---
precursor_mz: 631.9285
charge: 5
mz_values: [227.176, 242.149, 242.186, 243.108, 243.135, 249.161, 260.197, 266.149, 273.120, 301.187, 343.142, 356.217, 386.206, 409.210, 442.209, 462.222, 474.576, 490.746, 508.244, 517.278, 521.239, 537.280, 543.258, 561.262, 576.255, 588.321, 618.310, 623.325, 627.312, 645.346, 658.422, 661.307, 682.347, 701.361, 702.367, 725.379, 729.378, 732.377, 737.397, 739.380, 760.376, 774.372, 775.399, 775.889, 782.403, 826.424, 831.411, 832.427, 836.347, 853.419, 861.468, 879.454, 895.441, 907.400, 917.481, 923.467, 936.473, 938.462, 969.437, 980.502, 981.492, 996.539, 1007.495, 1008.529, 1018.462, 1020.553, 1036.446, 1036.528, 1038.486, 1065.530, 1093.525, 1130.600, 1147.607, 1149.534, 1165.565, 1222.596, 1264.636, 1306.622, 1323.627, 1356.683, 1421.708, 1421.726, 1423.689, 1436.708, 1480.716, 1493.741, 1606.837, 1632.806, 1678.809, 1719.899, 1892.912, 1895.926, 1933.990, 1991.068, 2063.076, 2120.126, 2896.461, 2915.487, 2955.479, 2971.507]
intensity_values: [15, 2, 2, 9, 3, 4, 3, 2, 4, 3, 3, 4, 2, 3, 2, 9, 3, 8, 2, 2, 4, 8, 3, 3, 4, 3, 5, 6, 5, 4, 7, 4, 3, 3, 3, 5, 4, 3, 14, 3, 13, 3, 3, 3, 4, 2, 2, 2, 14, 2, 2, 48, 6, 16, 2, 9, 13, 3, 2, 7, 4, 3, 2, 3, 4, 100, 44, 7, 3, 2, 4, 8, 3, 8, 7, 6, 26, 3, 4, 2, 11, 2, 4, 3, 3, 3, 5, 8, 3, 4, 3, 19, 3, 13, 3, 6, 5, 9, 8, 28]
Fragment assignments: 242.186 -> y2-H2O+, 260.197 -> y2+, 343.142 -> int(PNM), 462.222 -> b8++, 474.576 -> y13+++, 490.746 -> y9++, 517.278 -> y4+, 543.258 -> int(PNMVT), 588.321 -> y5+, 645.346 -> y17+++, 661.307 -> b6+, 725.379 -> y6+, 732.377 -> a7+, 760.376 -> b7+, 775.399 -> b14++, 782.403 -> y7+, 832.427 -> y22+++, 879.454 -> y8+, 980.502 -> y9+, 1008.529 -> a9+, 1036.528 -> b9+, 1165.565 -> b10+, 1222.596 -> b11+, 1306.622 -> y12-H2O+, 1323.627 -> b12+, 1421.708 -> y13+, 1436.708 -> b13+, 1606.837 -> y14+, 1719.899 -> y15+, 1991.068 -> y18+, 2120.126 -> y19+, 2896.461 -> b26+, 2971.507 -> y26+
Ranked matches:
#1 ALSDHHVYLEGTLLK[+57.0215]PNMVTPGHAC[+57.0215]PIK - likely
Neutral mass: 3154.606 Da

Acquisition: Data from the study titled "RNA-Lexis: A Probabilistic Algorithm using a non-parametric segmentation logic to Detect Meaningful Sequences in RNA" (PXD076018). Taxonomy: Homo sapiens. The protease here was trypsin. Analysis was carried out on Orbitrap Exploris 480. Where isotope peaks gave a fragment's charge, it was converted to its singly charged m/z.